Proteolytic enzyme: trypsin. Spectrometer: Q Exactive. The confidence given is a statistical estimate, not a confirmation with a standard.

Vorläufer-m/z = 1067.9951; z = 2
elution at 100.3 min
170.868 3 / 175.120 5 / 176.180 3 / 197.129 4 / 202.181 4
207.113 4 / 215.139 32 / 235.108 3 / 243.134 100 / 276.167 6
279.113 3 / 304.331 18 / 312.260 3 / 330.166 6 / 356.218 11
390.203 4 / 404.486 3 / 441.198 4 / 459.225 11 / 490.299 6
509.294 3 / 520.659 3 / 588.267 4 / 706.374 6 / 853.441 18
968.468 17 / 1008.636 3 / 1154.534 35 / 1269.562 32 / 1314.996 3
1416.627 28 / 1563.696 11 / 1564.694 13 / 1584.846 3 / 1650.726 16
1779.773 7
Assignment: IEIESFFDGEDFSETLTR
Match confidence: 0.99
Mods: none | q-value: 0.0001 | Precursor neutral mass: 2133.976 Da | Order not shown by the fragments: I1-E2, G9-E10, S13-E14, T15-L16
Fragment matches: 175.120 [y1]; 276.167 [y2]; 490.299 [y4]; 706.374 [y6]; 853.441 [y7]; 968.468 [y8]; 1154.534 [y10]; 1269.562 [y11]; 1416.627 [y12]; 1563.696 [y13]; 1650.726 [y14]; 1779.773 [y15]; 243.134 [b2]; 356.218 [b3]; 215.139 [a2]; 207.113 [internal SF-CO]; 235.108 [internal SF]; 330.166 [internal IES]; 1564.694 [y13+i]